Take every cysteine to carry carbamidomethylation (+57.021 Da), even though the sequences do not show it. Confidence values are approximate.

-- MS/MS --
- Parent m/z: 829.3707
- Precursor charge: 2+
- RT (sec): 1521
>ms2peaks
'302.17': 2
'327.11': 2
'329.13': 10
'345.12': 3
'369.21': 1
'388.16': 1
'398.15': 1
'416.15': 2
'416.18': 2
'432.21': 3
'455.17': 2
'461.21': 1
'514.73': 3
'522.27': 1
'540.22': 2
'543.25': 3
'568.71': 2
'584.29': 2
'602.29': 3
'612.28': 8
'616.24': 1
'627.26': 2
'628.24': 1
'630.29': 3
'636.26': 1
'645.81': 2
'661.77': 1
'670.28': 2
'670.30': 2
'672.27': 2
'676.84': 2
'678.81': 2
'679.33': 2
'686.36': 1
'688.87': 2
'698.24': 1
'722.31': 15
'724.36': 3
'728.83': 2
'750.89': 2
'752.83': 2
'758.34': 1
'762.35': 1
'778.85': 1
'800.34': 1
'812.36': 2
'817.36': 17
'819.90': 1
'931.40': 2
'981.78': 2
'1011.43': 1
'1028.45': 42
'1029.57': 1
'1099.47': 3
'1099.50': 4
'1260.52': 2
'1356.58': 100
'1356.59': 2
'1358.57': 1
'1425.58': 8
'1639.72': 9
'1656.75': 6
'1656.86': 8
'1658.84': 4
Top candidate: TLSPCAPNPCQNNGK (confidence 0.99)
PTMs: only the fixed ones | Molecular formula: C66H108N22O24S2 | Precursor mass error: -4.8 ppm | Intensity explained: 71% | Bonds covered: 8 of 14 | Stretches of unproven order: P4-C5, P9-Q11, N12-K15
Explained peaks: y12 = 1356.58, y9 = 1028.45, y7 = 817.36, y13++ = 722.31, internal PCA = 329.13, b6-H2O = 612.28, y13-H2O = 1425.58, y10 = 1099.50, y4 = 432.21, y9++ = 514.73, a6 = 602.29, b6 = 630.29, y5-NH3 = 543.25, internal SPC = 345.12, y12-NH3++ = 670.28, b3 = 302.17, y8 = 931.40, y9-NH3 = 1011.43, y7-NH3 = 800.34, y14++ = 778.85

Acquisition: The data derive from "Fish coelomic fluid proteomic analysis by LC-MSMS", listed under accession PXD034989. Enzyme: trypsin. Measured on timsTOF Pro.